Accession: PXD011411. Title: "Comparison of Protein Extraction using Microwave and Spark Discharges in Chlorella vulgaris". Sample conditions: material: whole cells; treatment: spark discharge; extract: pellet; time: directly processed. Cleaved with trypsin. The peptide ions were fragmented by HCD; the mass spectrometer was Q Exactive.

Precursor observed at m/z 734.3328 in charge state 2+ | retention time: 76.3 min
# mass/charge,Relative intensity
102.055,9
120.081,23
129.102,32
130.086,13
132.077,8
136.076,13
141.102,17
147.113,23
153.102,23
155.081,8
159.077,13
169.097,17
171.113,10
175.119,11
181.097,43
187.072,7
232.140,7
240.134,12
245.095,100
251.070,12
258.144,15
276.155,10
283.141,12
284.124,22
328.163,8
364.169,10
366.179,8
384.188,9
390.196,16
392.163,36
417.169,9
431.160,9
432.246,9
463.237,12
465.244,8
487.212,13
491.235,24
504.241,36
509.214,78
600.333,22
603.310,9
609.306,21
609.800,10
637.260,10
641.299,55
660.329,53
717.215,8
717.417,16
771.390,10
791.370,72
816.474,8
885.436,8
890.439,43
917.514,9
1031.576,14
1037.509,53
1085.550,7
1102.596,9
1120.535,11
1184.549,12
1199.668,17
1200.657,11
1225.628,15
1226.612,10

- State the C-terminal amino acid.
  The residue is lysine (K).

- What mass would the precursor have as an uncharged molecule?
  Multiplying (m/z − 1.00728) by 2 gives a neutral mass of 1466.651 Da.

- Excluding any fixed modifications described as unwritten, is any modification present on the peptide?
  Yes, the peptide is modified: oxidation on M4.

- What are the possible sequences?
  DAPM(ox)FVMGVNNEK
ID confidence: 0.99
Close rivals: none in contention

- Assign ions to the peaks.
  y1: 147.11
y2: 276.16
y3: 390.20
y4: 504.24
y5: 603.31
y6: 660.33
y7: 791.37
y8: 890.44
y9: 1037.51
y10: 1184.55
y11^2: 641.30
b2: 187.07
b3: 284.12
b4: 431.16
y1-H2O: 129.10
y1-NH3: 130.09
y2-H2O: 258.14
y4-NH3: 487.21
y11-CH4SO^2: 609.31
a2: 159.08
internal VNN: 328.16
internal PM(ox)F: 392.16
internal PM(ox)FV: 491.24
Imm-E: 102.06
Imm-F: 120.08
Probable second peptide in the scan: LGVPANTVSVVGVEK (2+), giving b2 171.11, y4 432.25, y7 717.42, y10 1031.58, y12 1199.67